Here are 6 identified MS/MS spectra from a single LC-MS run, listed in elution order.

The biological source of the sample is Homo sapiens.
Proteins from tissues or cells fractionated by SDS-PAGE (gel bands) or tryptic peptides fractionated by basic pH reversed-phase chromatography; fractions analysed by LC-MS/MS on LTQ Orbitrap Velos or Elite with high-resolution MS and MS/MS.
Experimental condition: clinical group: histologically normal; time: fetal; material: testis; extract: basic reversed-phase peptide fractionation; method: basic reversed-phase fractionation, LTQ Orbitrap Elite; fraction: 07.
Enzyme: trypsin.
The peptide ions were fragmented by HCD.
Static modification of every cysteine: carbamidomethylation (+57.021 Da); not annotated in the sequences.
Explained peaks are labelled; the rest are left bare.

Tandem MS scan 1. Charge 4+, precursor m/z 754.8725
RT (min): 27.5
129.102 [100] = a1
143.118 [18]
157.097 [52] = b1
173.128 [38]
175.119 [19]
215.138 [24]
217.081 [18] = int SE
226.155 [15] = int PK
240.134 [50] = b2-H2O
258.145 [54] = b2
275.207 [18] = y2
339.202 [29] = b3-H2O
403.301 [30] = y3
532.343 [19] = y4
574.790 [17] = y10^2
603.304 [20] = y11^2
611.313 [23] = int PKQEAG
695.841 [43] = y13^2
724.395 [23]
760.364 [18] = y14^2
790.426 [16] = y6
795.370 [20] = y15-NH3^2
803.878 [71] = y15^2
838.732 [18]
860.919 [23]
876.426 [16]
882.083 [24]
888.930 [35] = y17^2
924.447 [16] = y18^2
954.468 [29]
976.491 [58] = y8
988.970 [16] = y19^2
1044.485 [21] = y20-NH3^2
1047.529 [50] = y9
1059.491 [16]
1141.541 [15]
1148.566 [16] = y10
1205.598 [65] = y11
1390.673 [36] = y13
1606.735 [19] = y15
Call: (+43.01)-LTVENSPKQEAGISEGQGTAGEEEEKKK (confidence 99%)
Mass error: -0.8 ppm
Residues the ladder does not order: V3-Q9, G12-I13, G16-Q17, G21-E22

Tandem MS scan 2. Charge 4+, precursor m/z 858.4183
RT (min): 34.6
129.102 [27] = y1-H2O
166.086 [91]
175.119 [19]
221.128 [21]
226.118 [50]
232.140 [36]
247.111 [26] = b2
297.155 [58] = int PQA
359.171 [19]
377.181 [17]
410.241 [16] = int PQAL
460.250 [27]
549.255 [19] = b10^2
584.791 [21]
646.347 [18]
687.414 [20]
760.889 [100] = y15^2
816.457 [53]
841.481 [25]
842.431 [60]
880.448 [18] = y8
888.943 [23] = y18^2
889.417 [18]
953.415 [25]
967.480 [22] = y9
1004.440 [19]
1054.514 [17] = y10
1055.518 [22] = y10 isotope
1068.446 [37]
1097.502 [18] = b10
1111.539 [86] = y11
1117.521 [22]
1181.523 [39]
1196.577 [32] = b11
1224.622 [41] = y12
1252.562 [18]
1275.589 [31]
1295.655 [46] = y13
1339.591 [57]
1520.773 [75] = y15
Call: VM(+15.99)SNLVEHNGVLESEAGQPQALGSSGTCSSLKK (confidence 90%)
Mass error: -1.8 ppm
Residues the ladder does not order: V1-M2, S3-G10, L12-E15, A16-Q18, P19-Q20, G26-K33

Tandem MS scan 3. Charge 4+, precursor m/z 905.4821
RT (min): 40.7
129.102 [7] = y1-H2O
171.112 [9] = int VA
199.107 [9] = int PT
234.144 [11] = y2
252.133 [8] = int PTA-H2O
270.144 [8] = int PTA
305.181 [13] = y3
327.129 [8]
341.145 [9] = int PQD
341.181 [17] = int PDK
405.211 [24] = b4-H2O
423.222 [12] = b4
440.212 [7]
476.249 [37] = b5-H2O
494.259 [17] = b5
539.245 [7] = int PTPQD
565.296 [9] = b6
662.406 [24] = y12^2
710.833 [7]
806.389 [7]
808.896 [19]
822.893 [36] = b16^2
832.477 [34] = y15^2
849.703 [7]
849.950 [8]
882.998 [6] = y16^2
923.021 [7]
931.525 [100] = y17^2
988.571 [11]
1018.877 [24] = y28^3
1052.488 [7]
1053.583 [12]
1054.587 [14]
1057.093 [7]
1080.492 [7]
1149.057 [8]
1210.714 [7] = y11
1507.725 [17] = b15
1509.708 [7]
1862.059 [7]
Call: (-17.03)-QLPTAAPDKTEVTGDHIPTPQDLPQRKPSLVASK (confidence 90%)
Mass error: -1.7 ppm
Residues the ladder does not order: Q1-T4, P7-D15, P20-D22, P24-V31, S33-K34

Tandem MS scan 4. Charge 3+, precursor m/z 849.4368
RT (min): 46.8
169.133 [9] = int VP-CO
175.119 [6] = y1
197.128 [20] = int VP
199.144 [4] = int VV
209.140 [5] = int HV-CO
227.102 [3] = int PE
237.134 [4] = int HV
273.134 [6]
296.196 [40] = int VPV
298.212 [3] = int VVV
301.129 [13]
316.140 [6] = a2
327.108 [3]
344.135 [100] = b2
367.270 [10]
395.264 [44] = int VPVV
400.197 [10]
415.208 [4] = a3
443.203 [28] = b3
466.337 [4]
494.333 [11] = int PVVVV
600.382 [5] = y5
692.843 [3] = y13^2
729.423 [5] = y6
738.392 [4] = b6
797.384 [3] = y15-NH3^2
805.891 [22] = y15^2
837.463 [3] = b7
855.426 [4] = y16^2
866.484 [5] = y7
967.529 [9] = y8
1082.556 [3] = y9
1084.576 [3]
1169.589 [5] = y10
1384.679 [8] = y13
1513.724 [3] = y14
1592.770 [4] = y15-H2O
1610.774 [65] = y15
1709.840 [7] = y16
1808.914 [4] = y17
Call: (+43.01)-YHVPVVVVPEGSASDTHEQAILR (confidence 99%)
Mass error: -1.5 ppm
Residues the ladder does not order: Y1-H2, P4-V6, G11-A13, Q19-L22

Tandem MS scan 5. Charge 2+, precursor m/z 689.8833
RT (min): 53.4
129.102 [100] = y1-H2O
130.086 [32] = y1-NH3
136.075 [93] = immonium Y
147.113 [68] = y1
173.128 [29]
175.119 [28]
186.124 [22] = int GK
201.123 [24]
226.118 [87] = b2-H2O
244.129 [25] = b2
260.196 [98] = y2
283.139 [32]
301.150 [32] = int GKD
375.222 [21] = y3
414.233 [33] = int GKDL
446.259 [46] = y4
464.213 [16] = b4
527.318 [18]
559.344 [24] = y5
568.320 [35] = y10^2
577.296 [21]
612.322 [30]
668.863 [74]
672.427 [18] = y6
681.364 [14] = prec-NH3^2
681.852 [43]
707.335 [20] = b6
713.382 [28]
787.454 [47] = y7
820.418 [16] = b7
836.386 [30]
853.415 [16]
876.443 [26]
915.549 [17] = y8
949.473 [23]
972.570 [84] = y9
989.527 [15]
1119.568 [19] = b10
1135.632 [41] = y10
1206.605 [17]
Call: (+43.01)-SLYGKDLIADLK (confidence 99%)
Mass error: +1.2 ppm
Residues the ladder does not order: S1-L2

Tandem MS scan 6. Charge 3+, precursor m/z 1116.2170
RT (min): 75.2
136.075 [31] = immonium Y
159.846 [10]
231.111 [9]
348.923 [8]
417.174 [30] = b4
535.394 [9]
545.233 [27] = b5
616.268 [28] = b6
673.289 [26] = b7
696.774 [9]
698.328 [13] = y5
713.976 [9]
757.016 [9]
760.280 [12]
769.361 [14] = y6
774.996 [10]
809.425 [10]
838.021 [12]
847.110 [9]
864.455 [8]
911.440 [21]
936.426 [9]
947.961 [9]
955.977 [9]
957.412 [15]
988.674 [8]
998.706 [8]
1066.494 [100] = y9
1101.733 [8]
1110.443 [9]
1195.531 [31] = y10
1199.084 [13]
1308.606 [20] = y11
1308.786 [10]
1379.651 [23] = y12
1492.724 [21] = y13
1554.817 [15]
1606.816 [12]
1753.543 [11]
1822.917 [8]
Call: (-17.03)-QAAYQAGLASPENSEQLIIALEPEAASIYCR (confidence 90%)
Mass error: +3.1 ppm
Residues the ladder does not order: Q1-Y4, L8-I18, P23-A25, S27-R31